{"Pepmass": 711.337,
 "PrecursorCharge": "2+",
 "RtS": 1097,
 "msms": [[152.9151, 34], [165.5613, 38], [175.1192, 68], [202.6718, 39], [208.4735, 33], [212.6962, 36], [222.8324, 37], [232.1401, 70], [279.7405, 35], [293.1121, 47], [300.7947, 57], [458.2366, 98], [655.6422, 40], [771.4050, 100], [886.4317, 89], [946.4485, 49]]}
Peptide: YEDKDGKQPEGR (prob. 99%)
Monoisotopic mass: 1420.6583 Da
From protein: Aflatoxin B1 aldehyde reductase member 2 (Akr7a2, Q8CG45)
Organism: Rattus norvegicus
Measured neutral mass: 1420.659 Da
Order taken from the database: Y1-E2, D3-K4, G6-Q8, P9-E10
Fragment annotation:
ion	m/z
y1	175.12
y2	232.14
b2	293.11
y4	458.24
y7	771.41
y8	886.43

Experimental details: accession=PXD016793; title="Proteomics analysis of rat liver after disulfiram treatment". Species: Rattus norvegicus. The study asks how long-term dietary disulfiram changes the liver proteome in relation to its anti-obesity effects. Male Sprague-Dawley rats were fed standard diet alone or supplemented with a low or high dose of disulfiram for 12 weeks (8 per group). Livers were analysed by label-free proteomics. Sample conditions: strain: Sprague-Dawley; material: liver; treatment: none (standard diet alone); dose: 0 mg/kg body weight; medium: standard diet; time: 12 weeks. Proteins were digested with trypsin. MS2 spectra: HCD, acquired on Q Exactive.